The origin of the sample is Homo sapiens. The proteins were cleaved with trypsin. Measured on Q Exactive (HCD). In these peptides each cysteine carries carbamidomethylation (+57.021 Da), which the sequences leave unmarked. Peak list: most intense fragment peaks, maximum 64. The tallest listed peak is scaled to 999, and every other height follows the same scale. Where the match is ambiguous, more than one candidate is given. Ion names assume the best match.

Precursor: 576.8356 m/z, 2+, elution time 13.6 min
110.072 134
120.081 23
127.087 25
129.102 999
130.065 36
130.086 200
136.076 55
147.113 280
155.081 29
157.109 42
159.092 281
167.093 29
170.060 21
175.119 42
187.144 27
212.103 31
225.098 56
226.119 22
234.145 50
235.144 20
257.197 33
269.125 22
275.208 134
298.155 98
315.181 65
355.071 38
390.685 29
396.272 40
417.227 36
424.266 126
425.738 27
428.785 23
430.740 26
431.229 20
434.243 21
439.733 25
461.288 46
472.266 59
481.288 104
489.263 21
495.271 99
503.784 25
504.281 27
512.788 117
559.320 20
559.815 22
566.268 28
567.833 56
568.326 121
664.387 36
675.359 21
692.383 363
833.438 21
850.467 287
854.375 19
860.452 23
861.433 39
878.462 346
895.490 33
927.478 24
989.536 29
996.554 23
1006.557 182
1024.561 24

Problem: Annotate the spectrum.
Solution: y1 +K at 147.113; y2 +K at 275.208; y3 +W at 461.288; y9 at 996.554; b4 at 424.266; b5 +G at 481.288; b7 +PN at 692.383; b8 +W at 878.462; b8^2+ at 439.733; b9 +K at 1006.557; b9^2+ at 503.784; y1-H2O at 129.102; y1-NH3 at 130.086; y2-H2O at 257.197; b7-NH3 at 675.359; b8-H2O at 860.452; b8-NH3 at 861.433; b9-NH3 at 989.536; b9-NH3^2+ at 495.271; a4 at 396.272; a7 at 664.387; a8 at 850.467; precursor-H2O^2+ at 567.833; precursor-NH3^2+ at 568.326; GP-CO internal at 127.087; GP internal at 155.081; PN internal at 212.103; GPN internal at 269.125; WK internal at 315.181; immonium W at 159.092

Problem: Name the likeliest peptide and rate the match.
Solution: RGPLGPNWKK 99%

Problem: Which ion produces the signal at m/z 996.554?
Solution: The peak at m/z 996.554 comes from y9, that is, the last 9 residues (GPLGPNWKK), charge 1+.

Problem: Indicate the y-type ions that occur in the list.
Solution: y1, y2, y3 and y9.

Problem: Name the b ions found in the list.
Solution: b4, b5, b7, b8 and b9.

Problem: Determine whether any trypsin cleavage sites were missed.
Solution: The missed-cleavage count is 2, with no cut after R1 and K9.